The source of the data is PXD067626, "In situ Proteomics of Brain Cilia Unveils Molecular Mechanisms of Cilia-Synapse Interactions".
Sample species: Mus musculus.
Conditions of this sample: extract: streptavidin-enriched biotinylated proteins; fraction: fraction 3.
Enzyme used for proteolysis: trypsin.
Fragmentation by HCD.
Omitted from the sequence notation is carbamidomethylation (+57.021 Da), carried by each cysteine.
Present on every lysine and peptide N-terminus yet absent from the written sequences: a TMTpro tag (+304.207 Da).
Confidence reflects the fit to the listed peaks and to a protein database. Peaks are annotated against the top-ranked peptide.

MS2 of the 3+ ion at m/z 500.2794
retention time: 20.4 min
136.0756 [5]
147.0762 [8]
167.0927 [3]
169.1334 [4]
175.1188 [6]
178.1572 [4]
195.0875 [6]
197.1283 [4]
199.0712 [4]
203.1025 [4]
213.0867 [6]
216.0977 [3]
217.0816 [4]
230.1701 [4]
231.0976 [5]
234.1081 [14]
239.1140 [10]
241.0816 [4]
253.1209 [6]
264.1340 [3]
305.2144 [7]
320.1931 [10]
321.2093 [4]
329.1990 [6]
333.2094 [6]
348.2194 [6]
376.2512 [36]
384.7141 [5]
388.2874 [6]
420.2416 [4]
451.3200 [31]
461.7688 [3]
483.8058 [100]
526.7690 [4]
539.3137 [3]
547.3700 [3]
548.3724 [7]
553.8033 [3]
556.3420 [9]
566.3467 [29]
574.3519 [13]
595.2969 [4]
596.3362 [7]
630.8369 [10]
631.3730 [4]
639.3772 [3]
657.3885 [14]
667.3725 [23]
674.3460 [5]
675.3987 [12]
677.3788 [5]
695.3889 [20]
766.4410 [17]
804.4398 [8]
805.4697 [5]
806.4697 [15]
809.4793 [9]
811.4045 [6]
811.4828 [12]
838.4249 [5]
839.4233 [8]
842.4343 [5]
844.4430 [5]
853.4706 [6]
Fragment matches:
  451.3200 y1
  566.3467 y2
  695.3889 y3
  376.2512 b1
  574.3519 b3
  675.3987 b4
  804.4398 b5
  677.3788 y3-H2O
  556.3420 b3-H2O
  657.3885 b4-H2O
  305.2144 cleaved tag
Top hit: APTTEEDK
Posterior probability: 99%
Other candidates: none close
Elemental formula: C52[13C]14H109N11[15N]4O23
Backbone bonds with an ion: 6 of 7
Source protein: Eukaryotic translation initiation factor 3 subunit C (Eif3c, Q8R1B4)
Position in protein: 258-265
Order not fixed by the main ion series: P2-T3